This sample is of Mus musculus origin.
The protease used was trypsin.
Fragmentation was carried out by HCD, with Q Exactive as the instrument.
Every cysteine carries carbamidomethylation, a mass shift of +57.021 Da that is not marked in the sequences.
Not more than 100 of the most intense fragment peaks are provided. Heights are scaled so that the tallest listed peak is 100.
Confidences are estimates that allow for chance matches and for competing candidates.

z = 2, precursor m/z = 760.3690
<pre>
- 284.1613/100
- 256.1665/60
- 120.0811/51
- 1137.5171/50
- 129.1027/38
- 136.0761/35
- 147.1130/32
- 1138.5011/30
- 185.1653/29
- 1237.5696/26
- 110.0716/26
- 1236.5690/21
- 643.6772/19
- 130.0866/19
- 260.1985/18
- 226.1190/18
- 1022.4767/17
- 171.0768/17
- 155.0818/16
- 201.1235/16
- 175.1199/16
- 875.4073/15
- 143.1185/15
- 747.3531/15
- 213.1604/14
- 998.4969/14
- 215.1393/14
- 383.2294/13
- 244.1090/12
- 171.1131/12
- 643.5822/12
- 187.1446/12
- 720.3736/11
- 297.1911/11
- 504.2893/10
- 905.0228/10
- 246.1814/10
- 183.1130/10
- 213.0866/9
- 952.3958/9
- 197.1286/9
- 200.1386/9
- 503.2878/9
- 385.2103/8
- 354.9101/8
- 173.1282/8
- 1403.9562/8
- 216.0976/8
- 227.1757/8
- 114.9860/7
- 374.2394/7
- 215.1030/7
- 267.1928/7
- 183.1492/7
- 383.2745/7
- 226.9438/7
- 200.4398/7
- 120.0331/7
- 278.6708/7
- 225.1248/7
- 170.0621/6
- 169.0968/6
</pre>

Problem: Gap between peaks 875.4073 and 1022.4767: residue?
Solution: The residue matching the gap of 147.0694 is phenylalanine (F), residue mass 147.0684.

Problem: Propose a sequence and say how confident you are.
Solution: [+42.0106]-AGLVDFQDEEQVK, probability 0.99

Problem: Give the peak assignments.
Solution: immonium F 120.08, y1-H2O 129.10, y1-NH3 130.09, internal-GL-CO 143.12, y1 147.11, b2 171.08, internal-GL 171.11, internal-LV-CO 185.17, internal-LV 213.16, internal-VD 215.10, y2 246.18, a3 256.17, b3 284.16, y3 374.24, b4 383.23, internal-GLVD 385.21, y4 503.29, y6 747.35, y7 875.41, y8 1022.48, y9 1137.52, y10 1236.57, y10+i 1237.57

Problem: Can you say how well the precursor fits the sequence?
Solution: Expected m/z 760.3674; deviation +2.1 ppm.

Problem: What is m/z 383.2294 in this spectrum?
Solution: The peak at m/z 383.2294 is the ion b4, which here means the first 4 residues (AGLV), charge 1+.

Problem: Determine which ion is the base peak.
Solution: You are looking at b3 at m/z 284.1613, which corresponds to the first 3 residues (AGL), charge 1+.